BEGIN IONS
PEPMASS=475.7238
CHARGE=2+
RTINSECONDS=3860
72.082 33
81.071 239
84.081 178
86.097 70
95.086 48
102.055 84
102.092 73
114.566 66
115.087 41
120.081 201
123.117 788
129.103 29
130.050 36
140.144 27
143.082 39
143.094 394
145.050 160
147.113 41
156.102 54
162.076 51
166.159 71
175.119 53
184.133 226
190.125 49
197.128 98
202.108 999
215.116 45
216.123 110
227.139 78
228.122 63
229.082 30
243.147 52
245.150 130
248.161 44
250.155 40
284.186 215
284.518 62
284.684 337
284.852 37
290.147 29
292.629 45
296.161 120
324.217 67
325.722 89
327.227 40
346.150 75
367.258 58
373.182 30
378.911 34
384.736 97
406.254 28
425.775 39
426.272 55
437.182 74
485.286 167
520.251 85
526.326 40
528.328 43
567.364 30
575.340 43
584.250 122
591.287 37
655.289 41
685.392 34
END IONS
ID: [Gln->pyro-Glu]-QIAAFM[Oxidation]DR (fairly high, 90%)
Mods: cyclisation to pyroglutamate on the N-terminus and oxidation on M6 | Error: +0.3 ppm | Precursor neutral mass: 949.433 Da
Assignments: y1 175.119, y2 290.147, y3 437.182, y4 584.250, y4^2 292.629, y5 655.289, b3 296.161, y3-CH4SO 373.182, y4-CH4SO 520.251, y5-CH4SO 591.287, a2 197.128, immonium L/I 86.097, immonium F 120.081

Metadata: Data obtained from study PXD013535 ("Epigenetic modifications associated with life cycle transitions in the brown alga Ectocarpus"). The analysed material came from Ectocarpus siliculosus. Sample details: strain: Ec32; material: histones from isolated nuclei; extract: acid-extracted histones, SDS-PAGE gel band, protease digest. Peptides were produced with trypsin as the protease. The fragmentation method was HCD, and the measurements were made on Q Exactive HF-X.